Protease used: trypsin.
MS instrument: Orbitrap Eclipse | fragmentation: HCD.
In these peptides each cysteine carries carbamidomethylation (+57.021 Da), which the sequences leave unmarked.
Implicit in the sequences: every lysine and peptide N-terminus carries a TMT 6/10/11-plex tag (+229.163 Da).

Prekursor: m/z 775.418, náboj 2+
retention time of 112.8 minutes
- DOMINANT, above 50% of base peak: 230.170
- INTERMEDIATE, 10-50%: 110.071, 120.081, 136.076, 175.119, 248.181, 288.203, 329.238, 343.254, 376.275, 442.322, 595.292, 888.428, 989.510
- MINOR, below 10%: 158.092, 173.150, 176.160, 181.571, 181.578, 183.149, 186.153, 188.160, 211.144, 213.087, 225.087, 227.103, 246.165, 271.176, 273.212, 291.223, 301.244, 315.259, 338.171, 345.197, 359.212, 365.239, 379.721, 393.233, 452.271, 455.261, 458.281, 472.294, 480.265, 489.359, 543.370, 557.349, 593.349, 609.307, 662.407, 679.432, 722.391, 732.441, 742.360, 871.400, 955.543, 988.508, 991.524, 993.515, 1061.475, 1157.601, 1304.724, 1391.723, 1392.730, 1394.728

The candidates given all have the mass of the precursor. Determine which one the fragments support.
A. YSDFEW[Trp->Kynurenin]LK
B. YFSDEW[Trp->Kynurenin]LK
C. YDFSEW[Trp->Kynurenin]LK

Selected: A, YSDFEW[Trp->Kynurenin]LK.

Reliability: 0.90
Annotated peaks: 376.275 (y1), 489.359 (y2), 679.432 (y3), 955.543 (y5), 1157.601 (y7), 393.233 (b1), 480.265 (b2), 595.292 (b3), 742.360 (b4), 871.400 (b5), 1061.475 (b6), 662.407 (y3-17), 365.239 (a1), 452.271 (a2), 120.081 (imm. F), 136.076 (imm. Y), 230.170 (tag ion)